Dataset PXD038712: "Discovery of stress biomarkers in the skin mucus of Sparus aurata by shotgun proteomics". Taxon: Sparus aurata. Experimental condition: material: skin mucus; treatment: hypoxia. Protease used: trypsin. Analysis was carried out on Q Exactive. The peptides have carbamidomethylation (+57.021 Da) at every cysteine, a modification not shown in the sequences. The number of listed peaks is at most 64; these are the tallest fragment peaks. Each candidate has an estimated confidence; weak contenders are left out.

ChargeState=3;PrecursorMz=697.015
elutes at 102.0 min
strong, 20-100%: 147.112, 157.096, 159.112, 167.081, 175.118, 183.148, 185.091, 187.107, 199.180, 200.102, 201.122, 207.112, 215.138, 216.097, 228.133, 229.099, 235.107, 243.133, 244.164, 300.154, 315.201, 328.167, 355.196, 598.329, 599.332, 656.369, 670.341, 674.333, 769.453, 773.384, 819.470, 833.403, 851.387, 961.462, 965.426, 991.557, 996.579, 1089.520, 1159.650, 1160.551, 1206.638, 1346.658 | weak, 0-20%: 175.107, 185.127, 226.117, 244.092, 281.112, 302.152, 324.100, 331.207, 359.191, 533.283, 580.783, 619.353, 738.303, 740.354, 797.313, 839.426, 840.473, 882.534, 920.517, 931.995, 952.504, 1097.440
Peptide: LEGMLAQSVAQQYHMAGVR
Estimated confidence: very strong
Modifications: none; Calculated mass: 2088.0245 Da; Matched intensity: 28%; Bond coverage: 12 of 18; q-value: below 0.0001; From protein: Methylosome subunit pICln (CLNS1A, A0A671UA57); Organism: Sparus aurata; Measured neutral mass: 2088.023 Da
Peak assignments: y1 = 175.118; y3 = 331.207; y5 = 533.283; y6 = 670.341; y7 = 833.403; y8 = 961.462; y9 = 1089.520; y10 = 1160.551; y10^2 = 580.783; y12 = 1346.658; y14^2 = 773.384; b2 = 243.133; b3 = 300.154; a2 = 215.138; internal-AGV = 228.133; internal-GML = 302.152